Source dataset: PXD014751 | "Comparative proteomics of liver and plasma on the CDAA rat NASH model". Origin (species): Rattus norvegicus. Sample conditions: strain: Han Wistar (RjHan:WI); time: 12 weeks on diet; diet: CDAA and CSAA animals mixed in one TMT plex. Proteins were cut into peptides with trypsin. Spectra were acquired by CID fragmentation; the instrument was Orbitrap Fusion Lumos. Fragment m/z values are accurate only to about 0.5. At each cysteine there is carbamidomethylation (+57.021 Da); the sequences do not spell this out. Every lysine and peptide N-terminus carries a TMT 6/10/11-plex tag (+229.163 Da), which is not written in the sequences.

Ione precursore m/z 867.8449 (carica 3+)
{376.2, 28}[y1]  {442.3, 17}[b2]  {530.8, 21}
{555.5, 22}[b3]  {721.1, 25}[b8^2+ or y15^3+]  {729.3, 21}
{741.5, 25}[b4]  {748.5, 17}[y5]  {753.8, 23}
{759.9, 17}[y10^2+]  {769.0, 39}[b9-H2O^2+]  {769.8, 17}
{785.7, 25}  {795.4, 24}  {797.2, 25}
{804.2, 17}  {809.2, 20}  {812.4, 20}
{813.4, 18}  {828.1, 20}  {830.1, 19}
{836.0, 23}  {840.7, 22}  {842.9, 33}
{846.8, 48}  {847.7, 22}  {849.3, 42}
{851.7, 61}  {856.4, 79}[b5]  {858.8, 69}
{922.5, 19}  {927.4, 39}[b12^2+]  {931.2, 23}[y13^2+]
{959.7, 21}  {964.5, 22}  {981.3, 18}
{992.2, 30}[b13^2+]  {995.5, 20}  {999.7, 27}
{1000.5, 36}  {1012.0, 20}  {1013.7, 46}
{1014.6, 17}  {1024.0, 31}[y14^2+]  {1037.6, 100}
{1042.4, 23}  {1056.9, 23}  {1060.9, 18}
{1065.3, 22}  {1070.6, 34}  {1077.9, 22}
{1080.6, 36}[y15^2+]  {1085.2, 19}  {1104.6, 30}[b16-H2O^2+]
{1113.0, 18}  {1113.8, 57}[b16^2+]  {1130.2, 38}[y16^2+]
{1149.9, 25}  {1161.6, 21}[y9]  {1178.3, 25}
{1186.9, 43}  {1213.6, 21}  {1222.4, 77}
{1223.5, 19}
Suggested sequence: LVLWDINKNGIEETAAK
Confidence: confident
Other candidates: -
Modifications: only the fixed ones
Chemical formula: C110[13C]12H200N25[15N]3O33
Monoisotopic mass: 2600.5146 Da
Precursor mass error: -0.7 ppm
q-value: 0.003
Residues whose order the peaks leave open: I6-N7, N9-E12, T14-A16